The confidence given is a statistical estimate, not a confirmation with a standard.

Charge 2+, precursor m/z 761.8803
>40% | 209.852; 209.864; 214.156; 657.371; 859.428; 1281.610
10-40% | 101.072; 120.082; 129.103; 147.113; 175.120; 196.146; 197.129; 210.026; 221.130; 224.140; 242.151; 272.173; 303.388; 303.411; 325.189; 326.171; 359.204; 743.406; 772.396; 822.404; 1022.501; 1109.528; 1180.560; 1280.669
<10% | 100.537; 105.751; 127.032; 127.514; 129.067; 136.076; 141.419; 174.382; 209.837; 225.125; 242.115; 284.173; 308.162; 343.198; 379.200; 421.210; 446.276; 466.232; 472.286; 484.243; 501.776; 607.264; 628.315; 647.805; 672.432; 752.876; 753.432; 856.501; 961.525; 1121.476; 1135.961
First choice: QLTASYSDGQLSPR (very strong)
Modifications: none; Precursor mass error: +2.4 ppm; Source protein: Glutamyl-tRNA(Gln) amidotransferase subunit A, mitochondrial (GatA, Q9VE09); Protein positions: 11-24; Taxon: Drosophila melanogaster; Measured neutral mass: 1521.746 Da
Explained peaks:
* 175.120 = y1
* 272.173 = y2
* 359.204 = y3
* 472.286 = y4
* 657.371 = y6
* 772.396 = y7
* 859.428 = y8
* 1022.501 = y9
* 1109.528 = y10
* 1180.560 = y11
* 1281.610 = y12
* 242.151 = b2
* 343.198 = b3
* 421.210 = y8-H2O 2+
* 224.140 = b2-H2O
* 225.125 = b2-NH3
* 325.189 = b3-H2O
* 326.171 = b3-NH3
* 484.243 = b5-NH3
* 101.072 = a1
* 214.156 = a2
* 752.876 = prec-H2O 2+
* 136.076 = imm. Y

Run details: In terms of species, the sample is from Drosophila melanogaster. Enzyme: trypsin. Fragment ions were generated by HCD.